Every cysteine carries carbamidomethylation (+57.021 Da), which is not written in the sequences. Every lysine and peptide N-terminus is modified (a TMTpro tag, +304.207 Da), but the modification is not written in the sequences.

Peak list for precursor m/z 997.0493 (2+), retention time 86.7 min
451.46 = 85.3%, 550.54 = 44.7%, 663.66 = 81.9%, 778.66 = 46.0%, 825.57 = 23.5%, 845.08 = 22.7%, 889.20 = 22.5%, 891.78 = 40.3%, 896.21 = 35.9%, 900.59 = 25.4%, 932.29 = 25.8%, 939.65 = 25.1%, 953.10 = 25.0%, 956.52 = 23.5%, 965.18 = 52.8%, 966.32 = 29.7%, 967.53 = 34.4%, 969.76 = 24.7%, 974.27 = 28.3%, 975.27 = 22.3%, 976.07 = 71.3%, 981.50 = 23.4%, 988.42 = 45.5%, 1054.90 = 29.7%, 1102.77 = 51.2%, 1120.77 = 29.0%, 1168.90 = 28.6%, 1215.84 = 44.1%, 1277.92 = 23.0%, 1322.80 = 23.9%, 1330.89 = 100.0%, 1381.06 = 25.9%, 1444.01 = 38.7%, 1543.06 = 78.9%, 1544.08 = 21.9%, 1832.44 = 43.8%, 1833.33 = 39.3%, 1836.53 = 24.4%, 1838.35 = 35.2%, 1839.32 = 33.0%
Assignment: NNYENYIDIVK
Conf.: secure, 99%
Mods: only the fixed ones
Formula: C78[13C]14H143N17[15N]4O27
Calculated mass: 1992.0813 Da
Error: +1.4 ppm
Matched intensity: 51%
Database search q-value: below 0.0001
Protein match: Polynucleotide 5'-hydroxyl-kinase NOL9 (NOL9, Q5SY16)
Location: 381-391
Protein's organism: Homo sapiens
Precursor neutral mass: 1992.084 Da
Residues the ladder does not order: N1-E4
Matched peaks: 451.46 [y1], 550.54 [y2], 663.66 [y3], 778.66 [y4], 825.57 [b4], 891.78 [y5], 939.65 [b5], 988.42 [precursor-H2O++], 1054.90 [y6], 1102.77 [b6], 1168.90 [y7], 1215.84 [b7], 1330.89 [b8], 1444.01 [b9], 1543.06 [b10], 1544.08 [b10 13C]

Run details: Source organism: Homo sapiens. Sample details: strain: Ramos; material: cells. Enzymatic digestion was performed using trypsin. Spectra were acquired by CID fragmentation. Fragment m/z values are accurate only to about 0.5.